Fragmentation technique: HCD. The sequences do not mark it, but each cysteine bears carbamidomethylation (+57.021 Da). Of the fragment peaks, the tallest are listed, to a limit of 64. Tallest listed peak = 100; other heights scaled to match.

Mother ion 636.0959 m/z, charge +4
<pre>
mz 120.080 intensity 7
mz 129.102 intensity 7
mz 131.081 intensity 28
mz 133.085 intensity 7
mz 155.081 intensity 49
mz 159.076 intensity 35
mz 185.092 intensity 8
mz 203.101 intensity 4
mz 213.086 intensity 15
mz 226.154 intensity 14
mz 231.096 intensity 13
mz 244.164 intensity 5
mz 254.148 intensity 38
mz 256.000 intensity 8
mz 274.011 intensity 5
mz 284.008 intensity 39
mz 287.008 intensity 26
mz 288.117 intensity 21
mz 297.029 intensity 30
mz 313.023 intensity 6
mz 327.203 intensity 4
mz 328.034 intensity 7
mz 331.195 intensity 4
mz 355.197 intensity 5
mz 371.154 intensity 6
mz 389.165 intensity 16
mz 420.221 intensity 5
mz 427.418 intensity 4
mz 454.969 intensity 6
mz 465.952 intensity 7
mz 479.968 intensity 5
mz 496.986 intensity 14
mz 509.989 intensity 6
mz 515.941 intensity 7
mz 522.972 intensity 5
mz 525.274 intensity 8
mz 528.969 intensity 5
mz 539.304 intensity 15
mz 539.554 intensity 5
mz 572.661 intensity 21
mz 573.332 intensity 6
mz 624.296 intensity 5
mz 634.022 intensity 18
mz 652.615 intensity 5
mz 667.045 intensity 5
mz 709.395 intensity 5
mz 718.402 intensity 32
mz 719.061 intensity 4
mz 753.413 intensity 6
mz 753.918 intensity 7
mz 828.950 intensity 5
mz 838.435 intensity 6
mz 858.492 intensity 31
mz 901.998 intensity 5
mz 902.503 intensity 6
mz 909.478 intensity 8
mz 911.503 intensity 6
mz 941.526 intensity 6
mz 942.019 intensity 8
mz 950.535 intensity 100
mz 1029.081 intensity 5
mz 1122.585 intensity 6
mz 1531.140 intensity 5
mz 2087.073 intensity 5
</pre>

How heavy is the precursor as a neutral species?
It is 2540.354 Da, since (m/z − 1.00728) × 4 gives that value.

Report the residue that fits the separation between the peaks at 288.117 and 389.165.
The step is 101.048; threonine (T) has residue mass 101.048 and matches it.

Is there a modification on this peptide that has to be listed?
No modification to report.

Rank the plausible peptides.
SAETPGVPSPIAALKNVAEALGHSPK (99%)

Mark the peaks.
mz,ion
244.164,y2+
331.195,y3+
525.274,y5+
709.395,y7+
355.197,y7++
838.435,y8+
909.478,y9+
1122.585,y11+
753.413,y15++
858.492,y17++
572.661,y17+++
901.998,y18++
950.535,y19++
634.022,y19+++
667.045,y20+++
718.402,y22+++
159.076,b2+
288.117,b3+
389.165,b4+
129.102,y1-H2O+
226.154,y2-H2O+
941.526,y19-H2O++
942.019,y19-NH3++
371.154,b4-H2O+
624.296,b7-H2O+
131.081,a2+
155.081,internal PG
185.092,internal PS
203.101,internal ET-CO
213.086,internal ET-H2O
231.096,internal ET
254.148,internal PGV
753.918,y15++ M+1
902.503,y18++ M+1

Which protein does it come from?
Interferon regulatory factor 2-binding protein 1 (IRF2BP1, Q8IU81), residues 413 to 438.

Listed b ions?
b2, b3 and b4.

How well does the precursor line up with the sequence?
The m/z calculates to 636.0972, so the error is -2.1 ppm.

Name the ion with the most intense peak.
m/z: 950.535 | Ion: y19++ | Description: the last 19 residues (PSPIAALKNVAEALGHSPK), charge 2+